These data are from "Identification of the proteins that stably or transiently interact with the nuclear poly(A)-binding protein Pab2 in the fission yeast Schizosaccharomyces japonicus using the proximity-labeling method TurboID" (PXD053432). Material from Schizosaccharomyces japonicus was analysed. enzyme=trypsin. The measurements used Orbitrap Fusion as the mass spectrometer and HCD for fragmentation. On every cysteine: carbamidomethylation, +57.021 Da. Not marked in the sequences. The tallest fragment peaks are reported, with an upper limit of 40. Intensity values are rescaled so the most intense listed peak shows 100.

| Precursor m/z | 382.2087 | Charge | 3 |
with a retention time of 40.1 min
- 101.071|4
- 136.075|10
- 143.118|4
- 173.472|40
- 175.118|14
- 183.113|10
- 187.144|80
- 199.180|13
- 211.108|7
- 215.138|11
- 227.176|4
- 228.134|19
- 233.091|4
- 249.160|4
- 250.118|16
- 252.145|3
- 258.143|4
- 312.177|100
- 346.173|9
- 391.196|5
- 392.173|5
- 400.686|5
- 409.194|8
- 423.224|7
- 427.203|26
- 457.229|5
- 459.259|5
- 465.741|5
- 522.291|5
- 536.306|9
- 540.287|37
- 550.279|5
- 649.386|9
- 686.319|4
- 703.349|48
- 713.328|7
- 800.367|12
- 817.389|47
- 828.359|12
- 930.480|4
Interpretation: TLLNYLDHR (prob. 99%)
Modifications: none
Calculated mass: 1143.6037 Da
Precursor error: +0.5 ppm
Cleavages seen: 7 of 8
From protein: Arginase (SJAG_03398, B6K445)
Residues: 2-10
Measured neutral mass: 1143.604 Da
Order taken from the database: T1-L2
Identified fragments:
y1: 175.118
y2: 312.177
y3: 427.203
y4: 540.287
y5: 703.349
y6: 817.389
y7: 930.480
y7++: 465.741
b2: 215.138
y3-H2O: 409.194
y5-NH3: 686.319
y6-NH3: 800.367
y6-NH3++: 400.686
y7-NH3++: 457.229
a2: 187.144
internal LL-CO: 199.180
internal LL: 227.176
internal LN: 228.134
internal LNY: 391.196
Imm-Y: 136.075